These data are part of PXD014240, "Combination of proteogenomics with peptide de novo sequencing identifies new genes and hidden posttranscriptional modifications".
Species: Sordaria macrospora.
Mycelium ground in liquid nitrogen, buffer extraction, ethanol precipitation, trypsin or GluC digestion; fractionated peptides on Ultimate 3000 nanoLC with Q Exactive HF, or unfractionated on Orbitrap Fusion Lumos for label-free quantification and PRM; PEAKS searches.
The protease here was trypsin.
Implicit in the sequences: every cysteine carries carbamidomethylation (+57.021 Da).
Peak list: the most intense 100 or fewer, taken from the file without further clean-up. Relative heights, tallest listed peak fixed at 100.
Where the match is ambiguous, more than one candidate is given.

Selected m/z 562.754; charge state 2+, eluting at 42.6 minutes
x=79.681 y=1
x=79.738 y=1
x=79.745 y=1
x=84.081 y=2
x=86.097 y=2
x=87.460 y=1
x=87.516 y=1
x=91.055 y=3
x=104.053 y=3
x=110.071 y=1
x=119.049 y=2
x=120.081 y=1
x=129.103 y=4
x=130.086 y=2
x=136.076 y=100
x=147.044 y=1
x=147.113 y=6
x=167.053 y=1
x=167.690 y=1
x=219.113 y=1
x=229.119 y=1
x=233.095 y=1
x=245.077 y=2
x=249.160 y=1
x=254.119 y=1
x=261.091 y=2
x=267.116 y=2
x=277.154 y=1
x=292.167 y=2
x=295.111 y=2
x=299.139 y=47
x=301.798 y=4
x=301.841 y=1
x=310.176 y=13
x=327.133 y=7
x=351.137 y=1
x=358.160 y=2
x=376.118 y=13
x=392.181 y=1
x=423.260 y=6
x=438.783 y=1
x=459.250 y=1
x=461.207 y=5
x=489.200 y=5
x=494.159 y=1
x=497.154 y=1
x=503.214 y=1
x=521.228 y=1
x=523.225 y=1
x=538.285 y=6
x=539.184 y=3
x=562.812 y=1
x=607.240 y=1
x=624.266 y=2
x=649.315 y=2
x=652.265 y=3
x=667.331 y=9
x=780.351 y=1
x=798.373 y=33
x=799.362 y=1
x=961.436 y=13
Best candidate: YYMEDLYK (firm)
Elemental formula: C53H73N9O16S | Bond coverage: 7 of 7 | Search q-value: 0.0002 | Protein match: dihydroxy-acid dehydratase (SMACR_02039, A0A8S8ZSF6) | Protein's organism: Sordaria macrospora | Stretches of unproven order: none
Interpreted peaks: y1 147.11 | y2 310.18 | y3 423.26 | y4 538.29 | y5 667.33 | y6 798.37 | y7 961.44 | b2 327.13 | y1-H2O 129.10 | y1-NH3 130.09 | y2-H2O 292.17 | y5-H2O 649.32 | y6-H2O 780.35 | a2 299.14 | DL internal 229.12 | ME-CO internal 233.10 | ED internal 245.08 | LY-CO internal 249.16 | ME internal 261.09 | YM-CO internal 267.12 | LY internal 277.15 | YM internal 295.11 | EDL internal 358.16 | MED internal 376.12 | DLY internal 392.18 | MEDL internal 489.20 | EDLY internal 521.23 | YMED internal 539.18 | imm(K-NH3) 84.08 | imm(L/I) 86.10 | imm(M) 104.05 | imm(Y) 136.08